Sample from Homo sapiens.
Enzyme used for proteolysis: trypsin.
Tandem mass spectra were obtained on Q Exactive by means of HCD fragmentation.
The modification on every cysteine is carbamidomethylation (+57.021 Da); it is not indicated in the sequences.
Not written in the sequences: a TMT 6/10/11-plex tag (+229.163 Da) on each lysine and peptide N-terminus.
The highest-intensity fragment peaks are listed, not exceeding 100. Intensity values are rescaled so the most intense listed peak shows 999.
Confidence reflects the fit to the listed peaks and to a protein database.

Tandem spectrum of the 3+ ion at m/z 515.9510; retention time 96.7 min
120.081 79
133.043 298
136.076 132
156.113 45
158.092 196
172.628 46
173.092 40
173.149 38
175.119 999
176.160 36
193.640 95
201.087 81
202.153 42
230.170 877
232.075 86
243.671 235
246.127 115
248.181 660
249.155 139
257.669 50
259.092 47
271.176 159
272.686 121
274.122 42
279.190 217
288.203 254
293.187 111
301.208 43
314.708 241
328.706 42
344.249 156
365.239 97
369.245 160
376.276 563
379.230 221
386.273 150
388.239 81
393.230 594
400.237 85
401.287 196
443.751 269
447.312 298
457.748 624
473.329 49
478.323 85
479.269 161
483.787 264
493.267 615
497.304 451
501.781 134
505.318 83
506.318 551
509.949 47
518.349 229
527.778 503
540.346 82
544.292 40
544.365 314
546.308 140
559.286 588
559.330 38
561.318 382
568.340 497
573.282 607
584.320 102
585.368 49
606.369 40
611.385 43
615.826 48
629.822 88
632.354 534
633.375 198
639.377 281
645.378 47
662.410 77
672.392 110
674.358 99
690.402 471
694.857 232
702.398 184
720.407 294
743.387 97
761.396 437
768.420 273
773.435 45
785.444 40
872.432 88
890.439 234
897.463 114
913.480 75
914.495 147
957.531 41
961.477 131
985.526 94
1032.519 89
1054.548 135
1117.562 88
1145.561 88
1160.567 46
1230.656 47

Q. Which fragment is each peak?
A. 175.119 [y_1+ +R] | 288.203 [y_2+ +L] | 401.287 [y_3+ +I] | 561.318 [y_4+ +C] | 632.354 [y_5+ +A] | 761.396 [y_6+ +E] | 890.439 [y_7+ +E] | 961.477 [y_8+ +A] | 1032.519 [y_9+ +A] | 1160.567 [y_10+ +Q] | 386.273 [b_1+ +R] | 193.640 [b_1++] | 257.669 [b_2++ +Q] | 585.368 [b_3+ +A] | 293.187 [b_3++] | 328.706 [b_4++ +A] | 785.444 [b_5+ +E] | 393.230 [b_5++] | 914.495 [b_6+ +E] | 457.748 [b_6++] | 985.526 [b_7+ +A] | 493.267 [b_7++] | 1145.561 [b_8+ +C] | 573.282 [b_8++] | 629.822 [b_9++ +I] | 158.092 [y_1-NH3+] | 271.176 [y_2-NH3+] | 544.292 [y_4-NH3+] | 743.387 [y_6-H2O+] | 872.432 [y_7-H2O+] | 497.304 [b_2-NH3+] | 249.155 [b_2-NH3++] | 568.340 [b_3-NH3+] | 639.377 [b_4-NH3+] | 768.420 [b_5-NH3+] | 897.463 [b_6-NH3+] | 957.531 [a_7+] | 1117.562 [a_8+] | 509.949 [prec-H2O+++] | 173.092 [internal AE-CO] | 201.087 [internal AE] | 232.075 [internal AC] | 246.127 [internal CI-CO] | 259.092 [internal EE] | 274.122 [internal CI] | 133.043 [imm. C(cam)] | 230.170 [whole tag]

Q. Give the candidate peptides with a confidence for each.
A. RQAAEEACILR
Estimated probability: 99%
Alternative assignments: none

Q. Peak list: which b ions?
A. b1, b2, b3, b4, b5, b6, b7, b8 and b9.